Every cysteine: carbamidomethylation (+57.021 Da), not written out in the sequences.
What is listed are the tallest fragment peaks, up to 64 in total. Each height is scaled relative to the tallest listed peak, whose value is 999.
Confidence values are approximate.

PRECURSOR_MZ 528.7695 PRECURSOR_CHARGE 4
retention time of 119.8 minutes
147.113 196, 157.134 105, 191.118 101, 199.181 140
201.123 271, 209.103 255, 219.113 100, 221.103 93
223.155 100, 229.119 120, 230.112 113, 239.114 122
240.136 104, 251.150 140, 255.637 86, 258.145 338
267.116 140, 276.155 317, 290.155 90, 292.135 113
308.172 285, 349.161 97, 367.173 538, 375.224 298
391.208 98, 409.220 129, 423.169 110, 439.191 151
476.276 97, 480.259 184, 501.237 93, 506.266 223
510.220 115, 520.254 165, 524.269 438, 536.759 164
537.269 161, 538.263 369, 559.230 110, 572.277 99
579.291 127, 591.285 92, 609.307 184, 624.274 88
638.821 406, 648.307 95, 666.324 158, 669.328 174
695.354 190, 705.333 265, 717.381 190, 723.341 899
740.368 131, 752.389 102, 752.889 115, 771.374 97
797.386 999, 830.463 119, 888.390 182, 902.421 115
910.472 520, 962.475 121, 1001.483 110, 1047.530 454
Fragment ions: 147.11 [y1], 201.12 [internal VE-CO], 209.10 [internal AH], 221.10 [internal HT-H2O], 223.16 [internal HI-CO], 229.12 [internal VE], 230.11 [internal TQ], 239.11 [internal HT], 251.15 [internal HI], 258.15 [y2-H2O], 276.16 [y2], 308.17 [b3], 349.16 [internal TQH-H2O], 367.17 [internal TQH], 375.22 [y3], 391.21 [b4-H2O], 409.22 [b4], 423.17 [internal GAYM], 439.19 [internal AHTE], 480.26 [internal ITQH], 506.27 [y4], 520.25 [b5-H2O], 524.27 [y9++], 538.26 [b5], 579.29 [y10-H2O++], 591.29 [b6-H2O], 638.82 [y11++], 648.31 [b7-H2O], 666.32 [b7], 669.33 [y5], 705.33 [b8-H2O], 723.34 [b8], 740.37 [y6], 752.39 [y14++], 752.89 [y14++ 13C], 797.39 [y7], 910.47 [y8], 962.48 [y18-H2O++], 1047.53 [y9]
Sequences that fit:
1. VAHTEAGGITQHIGAYMVEK (confidence 99%)
Calculated monoisotopic mass: 2111.0470 Da
Error: +0.9 ppm
Protein: Translation initiation factor IF-2 (infB, P55972)
Residues: 470-489
Taxon: Helicobacter pylori
Neutral mass: 2111.049 Da

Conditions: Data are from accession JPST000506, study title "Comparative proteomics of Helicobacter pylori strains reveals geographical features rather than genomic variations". Sample conditions: organism: Helicobacter pylori. The proteins had been digested by trypsin.